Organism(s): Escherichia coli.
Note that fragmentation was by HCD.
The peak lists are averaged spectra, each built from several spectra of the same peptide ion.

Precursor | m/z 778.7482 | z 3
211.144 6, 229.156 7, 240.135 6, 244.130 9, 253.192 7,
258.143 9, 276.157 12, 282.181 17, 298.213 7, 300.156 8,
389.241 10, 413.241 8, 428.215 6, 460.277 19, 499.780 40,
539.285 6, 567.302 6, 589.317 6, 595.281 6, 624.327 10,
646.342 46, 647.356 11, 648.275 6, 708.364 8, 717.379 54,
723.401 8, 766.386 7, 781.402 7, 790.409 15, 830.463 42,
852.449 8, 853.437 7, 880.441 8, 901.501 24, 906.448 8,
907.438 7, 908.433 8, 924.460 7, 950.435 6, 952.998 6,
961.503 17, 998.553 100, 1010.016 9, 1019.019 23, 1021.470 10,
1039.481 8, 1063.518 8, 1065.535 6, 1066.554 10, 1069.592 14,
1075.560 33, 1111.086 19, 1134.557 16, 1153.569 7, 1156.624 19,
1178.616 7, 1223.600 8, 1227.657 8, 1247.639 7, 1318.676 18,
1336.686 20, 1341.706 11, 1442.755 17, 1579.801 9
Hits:
1. IALDGATLHTNASAPALAGEALEK [99%]
Modifications: none
Formula: C101H168N28O35
Matched intensity: 78%
Bonds covered: 19 of 23
From protein: DNA gyrase subunit B (gyrB, P0AES6)
Protein's organism: Escherichia coli
Peaks accounted for:
y2 276.157
y3 389.241
y4 460.277
y5 589.317
y6 646.342
y7 717.379
y8 830.463
y9 901.501
y10 998.553
y10++ 499.780
y11 1069.592
y12 1156.624
y13 1227.657
y14 1341.706
y15 1442.755
y16 1579.801
y16++ 790.409
y20++ 961.503
y21++ 1019.019
y22++ 1075.560
y23++ 1111.086
b3 298.213
b4 413.241
b12 1178.616
b14 1336.686
y2-H2O 258.143
y16-H2O++ 781.402
y20-NH3++ 952.998
y21-H2O++ 1010.016
y22-H2O++ 1066.554
b13-H2O 1247.639
b14-H2O 1318.676
b15-H2O++ 708.364
internal APA 240.135
internal PAL 282.181
internal ALD 300.156
internal PALAGE 539.285
y6 M+1 647.356